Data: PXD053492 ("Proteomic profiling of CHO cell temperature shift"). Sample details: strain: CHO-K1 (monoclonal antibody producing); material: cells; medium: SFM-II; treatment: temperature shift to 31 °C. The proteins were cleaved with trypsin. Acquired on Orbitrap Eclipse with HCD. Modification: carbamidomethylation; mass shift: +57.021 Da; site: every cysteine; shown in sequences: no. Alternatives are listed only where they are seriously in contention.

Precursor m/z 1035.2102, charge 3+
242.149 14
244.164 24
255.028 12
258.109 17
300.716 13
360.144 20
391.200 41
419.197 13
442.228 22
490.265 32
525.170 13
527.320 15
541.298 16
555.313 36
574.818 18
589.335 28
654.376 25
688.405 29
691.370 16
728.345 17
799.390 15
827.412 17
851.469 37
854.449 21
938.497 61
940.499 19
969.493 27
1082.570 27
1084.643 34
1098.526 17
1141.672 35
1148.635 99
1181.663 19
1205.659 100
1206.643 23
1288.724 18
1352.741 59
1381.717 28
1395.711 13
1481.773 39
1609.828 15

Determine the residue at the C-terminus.
Lysine, written K.

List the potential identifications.
GLIDGVVEADLVEALQEFGPISYVVVM[Oxidation]PK, probability 0.99

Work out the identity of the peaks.
242.149 LQ internal, 244.164 y2, 258.109 QE internal, 391.200 y3, 442.228 EALQ internal, 490.265 y4, 527.320 a6, 555.313 b6, 574.818 y10++, 589.335 y5, 654.376 b7, 688.405 y6, 851.469 y7, 854.449 b9, 938.497 y8, 969.493 b10, 1082.570 b11, 1084.643 y10-CH4SO, 1148.635 y10, 1205.659 y11, 1288.724 y12-CH4SO, 1352.741 y12, 1381.717 b14, 1481.773 y13, 1609.828 y14

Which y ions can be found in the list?
y2, y3, y4, y5, y6, y7, y8, y10, y11, y12, y13 and y14.

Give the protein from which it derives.
Ras and Rab interactor-like protein (I79_010758, G3HJB6), residues 363 to 391 (not unique: other genes encoding it, 2).